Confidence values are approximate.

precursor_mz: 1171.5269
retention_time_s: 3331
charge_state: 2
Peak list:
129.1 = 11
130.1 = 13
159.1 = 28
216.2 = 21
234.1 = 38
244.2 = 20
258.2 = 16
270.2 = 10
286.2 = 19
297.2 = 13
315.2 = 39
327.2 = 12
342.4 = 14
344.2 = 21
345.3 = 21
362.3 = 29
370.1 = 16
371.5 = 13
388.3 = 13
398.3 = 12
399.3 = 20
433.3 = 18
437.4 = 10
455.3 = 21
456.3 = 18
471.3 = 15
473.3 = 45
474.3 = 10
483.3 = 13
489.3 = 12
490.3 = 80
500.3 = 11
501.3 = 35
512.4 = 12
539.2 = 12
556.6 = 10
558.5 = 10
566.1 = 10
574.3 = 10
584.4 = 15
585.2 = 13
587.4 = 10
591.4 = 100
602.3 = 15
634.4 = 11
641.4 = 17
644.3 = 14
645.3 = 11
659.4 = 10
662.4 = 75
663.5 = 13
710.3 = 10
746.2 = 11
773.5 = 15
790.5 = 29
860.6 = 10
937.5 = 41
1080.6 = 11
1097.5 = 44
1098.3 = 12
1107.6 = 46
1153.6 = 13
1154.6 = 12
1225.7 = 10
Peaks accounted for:
234.1,y2
362.3,y3
433.3,y4
490.3,y5
591.4,y6
662.4,y7
790.5,y8
937.5,y9
1097.5,y10
1225.7,y11
258.2,b3
315.2,b4
501.3,b5
602.3,b6
659.4,b7
129.1,y1-H2O
130.1,y1-NH3
216.2,y2-H2O
344.2,y3-H2O
773.5,y8-NH3
297.2,b4-H2O
483.3,b5-H2O
584.4,b6-H2O
641.4,b7-H2O
473.3,a5 or y5-NH3
574.3,a6 or y6-NH3
159.1,Imm-W
663.5,y7 isotope
1098.3,y10 isotope
Assignment: SGIGWTGSGGEQQC(+57.02)FQATGAQSK
Chance of being right: 99%
Other contenders: -
PTMs: carbamidomethylation on C14; Mass error: -0.0 ppm; Share of listed intensity explained: 63%; Bond coverage: 15 of 22; Order not fixed by the main ion series: S1-I3, S8-Q12, S22-K23

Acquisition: The proteins were cleaved with trypsin. Instrument | Orbitrap Fusion Lumos. MS2 resolution: low (0.5 m/z tolerance).